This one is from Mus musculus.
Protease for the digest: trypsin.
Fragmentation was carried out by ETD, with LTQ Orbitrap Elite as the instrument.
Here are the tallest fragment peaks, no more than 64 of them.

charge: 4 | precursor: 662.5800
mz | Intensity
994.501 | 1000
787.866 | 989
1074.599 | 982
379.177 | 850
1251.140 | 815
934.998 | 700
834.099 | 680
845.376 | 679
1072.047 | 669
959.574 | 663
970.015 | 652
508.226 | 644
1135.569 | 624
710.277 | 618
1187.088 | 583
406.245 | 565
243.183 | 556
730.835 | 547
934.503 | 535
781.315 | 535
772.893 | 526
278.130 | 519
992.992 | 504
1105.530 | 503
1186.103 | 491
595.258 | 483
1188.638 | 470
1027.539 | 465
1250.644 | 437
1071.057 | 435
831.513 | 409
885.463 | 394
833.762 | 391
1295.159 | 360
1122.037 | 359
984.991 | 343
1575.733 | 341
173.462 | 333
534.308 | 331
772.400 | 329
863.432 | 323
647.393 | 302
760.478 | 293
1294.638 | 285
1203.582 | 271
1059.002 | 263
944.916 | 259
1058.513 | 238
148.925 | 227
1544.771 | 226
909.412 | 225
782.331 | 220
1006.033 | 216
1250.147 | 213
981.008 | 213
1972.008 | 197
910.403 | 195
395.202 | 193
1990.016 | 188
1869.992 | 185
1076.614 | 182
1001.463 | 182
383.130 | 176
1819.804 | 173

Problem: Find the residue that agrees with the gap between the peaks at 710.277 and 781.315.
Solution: The two peaks differ by 71.038; this matches alanine (A), residue mass 71.037.

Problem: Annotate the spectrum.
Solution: 278.13 z2, 379.18 z3, 508.23 z4, 595.26 z5, 710.28 z6, 781.32 z7, 1105.53 z10, 730.84 z13++, 787.87 z14++, 845.38 z15++, 909.41 z16++, 944.92 z17++, 1001.46 z18++, 1122.04 z20++, 1203.58 z21++, 243.18 c2, 406.25 c3, 534.31 c4, 647.39 c5, 760.48 c6, 831.51 c7, 959.57 c8, 1074.60 c9, 1188.64 c10, 772.40 c13++, 934.50 c16++, 970.02 c17++, 1027.54 c18++, 1071.06 c19++, 1135.57 c20++, 1186.10 c21++, 1250.15 c22++, 833.76 c22+++, 782.33 z7+H, 1575.73 z14+H, 834.10 c22+++ isotope, 935.00 c16++ isotope, 1250.64 c22++ isotope, 1251.14 c22++ 2nd isotope

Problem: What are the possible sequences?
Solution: KPYQLIAQDNEPEKPVADSETKM(+15.99) (0.99)

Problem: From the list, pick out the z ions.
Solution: z2, z3, z4, z5, z6, z7, z10, z13, z14, z15, z16, z17, z18, z20 and z21.

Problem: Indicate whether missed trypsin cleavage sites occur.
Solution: 1 altogether: after K22.